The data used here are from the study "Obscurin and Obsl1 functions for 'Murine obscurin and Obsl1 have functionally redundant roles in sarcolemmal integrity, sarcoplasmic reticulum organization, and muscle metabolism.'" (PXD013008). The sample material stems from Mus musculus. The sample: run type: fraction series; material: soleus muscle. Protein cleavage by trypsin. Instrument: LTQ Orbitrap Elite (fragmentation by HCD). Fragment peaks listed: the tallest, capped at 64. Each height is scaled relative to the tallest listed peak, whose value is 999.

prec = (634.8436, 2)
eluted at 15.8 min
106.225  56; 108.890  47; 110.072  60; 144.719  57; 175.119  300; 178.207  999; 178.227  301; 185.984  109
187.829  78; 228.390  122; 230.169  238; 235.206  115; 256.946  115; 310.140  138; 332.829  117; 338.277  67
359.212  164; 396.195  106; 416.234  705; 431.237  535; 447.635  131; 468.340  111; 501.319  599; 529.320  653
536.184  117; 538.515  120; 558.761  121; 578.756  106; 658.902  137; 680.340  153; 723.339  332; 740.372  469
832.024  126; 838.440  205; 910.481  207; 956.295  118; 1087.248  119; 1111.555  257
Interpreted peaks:
* 175.119 = y1
* 431.237 = y3
* 740.372 = y6
* 910.481 = y8
* 359.212 = b1
* 416.234 = b2
* 529.320 = b3
* 838.440 = b6
* 723.339 = y6-NH3
* 501.319 = a3
* 310.140 = int(PPD)
* 230.169 = whole tag
Top hit: [+229.1629]-EGIPPDQQR, 98%
Molecular formula: C51[13C]4H90N15[15N]O18; Theoretical neutral mass: 1267.6724 Da; Precursor error: +0.2 ppm; Explained intensity: 53%; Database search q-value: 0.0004; Measured neutral mass: 1267.673 Da